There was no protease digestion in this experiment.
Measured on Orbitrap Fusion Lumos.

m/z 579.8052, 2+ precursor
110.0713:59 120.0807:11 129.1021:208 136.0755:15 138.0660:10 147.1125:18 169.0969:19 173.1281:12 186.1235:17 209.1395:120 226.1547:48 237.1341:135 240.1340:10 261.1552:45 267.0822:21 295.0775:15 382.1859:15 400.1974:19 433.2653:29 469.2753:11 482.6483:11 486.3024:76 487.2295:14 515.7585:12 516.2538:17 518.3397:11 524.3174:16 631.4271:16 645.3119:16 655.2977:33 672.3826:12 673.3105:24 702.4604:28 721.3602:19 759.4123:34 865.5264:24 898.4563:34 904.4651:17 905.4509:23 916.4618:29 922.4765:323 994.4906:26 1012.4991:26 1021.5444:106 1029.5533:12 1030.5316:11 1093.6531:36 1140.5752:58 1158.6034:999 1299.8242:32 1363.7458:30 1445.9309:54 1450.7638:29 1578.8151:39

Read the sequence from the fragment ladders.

The precursor's neutral mass is 1157.596 Da, given m/z 579.8052 and charge 2+.

y ions in order from the C-terminus, measured from water plus a proton (19.018):
y1 147.1125: +128.0947 = K
y2 261.1552: +114.0427 = N
y4 486.3024: +225.1472 = possibly K + P (order not shown)
y5 672.3826: +186.0802 = W
y6 759.4123: +87.0297 = S
y7 922.4765: +163.0642 = Y
y8 1021.5444: +99.0679 = V
From: last y ion; to: whole peptide (MH+); difference: 137.06 = H

b ladder from the N-terminus, baseline proton = 1.007:
b2 237.1341: +236.1268 = possibly H + V (order not shown)
b3 400.1974: +163.0633 = Y
b4 487.2295: +87.0321 = S
b5 673.3105: +186.0810 = W
b7 898.4563: +225.1458 = possibly K + P (order not shown)
b8 1012.4991: +114.0428 = N
Between the last b ion and the whole peptide (MH+ - H2O): 128.09 = K

Reading, N- to C-terminus: HVYSW[225.1458 Da]NK (unresolved stretches are given as masses).

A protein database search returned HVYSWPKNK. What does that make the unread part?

- PK: calculated 225.148, observed 225.1458
The peptide's calculated mass is 1157.598 Da.

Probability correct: 0.99
Fragment matches: 110.0713 immonium H, 129.1021 y1-H2O, 136.0755 immonium Y, 147.1125 y1, 209.1395 a2, 237.1341 b2, 261.1552 y2, 382.1859 b3-H2O, 400.1974 b3, 469.2753 y4-NH3, 486.3024 y4, 487.2295 b4, 645.3119 a5, 655.2977 b5-H2O, 672.3826 y5, 673.3105 b5, 759.4123 y6, 898.4563 b7, 904.4651 y7-H2O, 905.4509 y7-NH3, 922.4765 y7, 994.4906 b8-H2O, 1012.4991 b8, 1021.5444 y8, 1158.6034 p